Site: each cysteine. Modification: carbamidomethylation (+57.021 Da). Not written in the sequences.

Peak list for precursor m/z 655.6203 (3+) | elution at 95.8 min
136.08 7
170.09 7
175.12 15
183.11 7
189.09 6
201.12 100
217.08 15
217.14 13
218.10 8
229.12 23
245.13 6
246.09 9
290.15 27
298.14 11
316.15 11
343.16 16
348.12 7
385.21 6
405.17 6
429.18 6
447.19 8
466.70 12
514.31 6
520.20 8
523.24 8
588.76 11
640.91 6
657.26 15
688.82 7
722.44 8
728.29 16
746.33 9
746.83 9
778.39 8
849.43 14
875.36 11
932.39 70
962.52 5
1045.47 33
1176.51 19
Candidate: DLNMDSLMIGFAHDDDR, 0.99
Modifications: none
Formula: C81H125N23O30S2
Precursor mass error: -0.7 ppm
Cleavages seen: 14 of 16
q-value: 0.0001
Measured neutral mass: 1963.839 Da
Ions assigned: 201.12 -> a2 | 932.39 -> y8 | 1045.47 -> y9 | 290.15 -> y2 | 229.12 -> b2 | 1176.51 -> y10 | 728.29 -> y6 | 343.16 -> b3 | 657.26 -> y5 | 175.12 -> y1 | 217.14 -> internal-LM-CO | 466.70 -> y8^2 | 875.36 -> y7 | 588.76 -> y10^2 | 298.14 -> internal-DSL-H2O | 316.15 -> internal-DSL | 746.83 -> y13^2 13C | 746.33 -> y13^2 | 246.09 -> internal-NM | 447.19 -> internal-MDSL | 520.20 -> y4 | 523.24 -> y9^2 | 218.10 -> internal-NM-CO | 688.82 -> y12^2 | 245.13 -> internal-LM | 405.17 -> y3 | 429.18 -> y7-H2O^2

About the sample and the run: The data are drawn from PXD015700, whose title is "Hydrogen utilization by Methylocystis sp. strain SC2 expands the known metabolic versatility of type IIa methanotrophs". organism=Methylocystis hydrogenophila. Enzyme: trypsin. The instrument used was Q Exactive.